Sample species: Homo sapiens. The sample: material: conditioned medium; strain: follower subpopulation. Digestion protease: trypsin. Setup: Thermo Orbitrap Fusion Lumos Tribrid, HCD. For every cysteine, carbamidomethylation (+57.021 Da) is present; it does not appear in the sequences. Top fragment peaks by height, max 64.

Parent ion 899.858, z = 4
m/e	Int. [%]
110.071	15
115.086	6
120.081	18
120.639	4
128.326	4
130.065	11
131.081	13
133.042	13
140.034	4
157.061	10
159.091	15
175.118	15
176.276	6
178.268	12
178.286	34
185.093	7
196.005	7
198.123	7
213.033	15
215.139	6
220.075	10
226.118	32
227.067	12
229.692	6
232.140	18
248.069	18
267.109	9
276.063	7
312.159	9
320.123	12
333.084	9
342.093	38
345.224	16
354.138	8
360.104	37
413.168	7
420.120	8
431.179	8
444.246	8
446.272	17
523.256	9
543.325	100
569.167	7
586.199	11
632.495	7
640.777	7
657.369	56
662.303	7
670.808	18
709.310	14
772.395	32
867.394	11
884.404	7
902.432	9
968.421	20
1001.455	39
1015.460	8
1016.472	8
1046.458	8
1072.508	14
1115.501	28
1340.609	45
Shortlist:
- SCDGFLTCHECLQSHECGWCGNEDNPTLGR, probability 0.90
Modifications: only the fixed ones | Calculated mass: 3595.4068 Da | Intensity explained: 40% | Cleavages seen: 10 of 29 | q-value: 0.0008 | Taxon: Homo sapiens | Residues the ladder does not order: S1-C2, D3-G4, F5-C20, G21-E23
Interpreted peaks: y1 at 175.118; y2 at 232.140; y3 at 345.224; y4 at 446.272; y5 at 543.325; y6 at 657.369; y7 at 772.395; y10 at 1072.508; b2 at 248.069; b4 at 420.120; y8-NH3 at 884.404; a2 at 220.075; internal DGF at 320.123; internal CDG at 333.084; imm(H) at 110.071; imm(F) at 120.081; imm(C(cam)) at 133.042; imm(W) at 159.091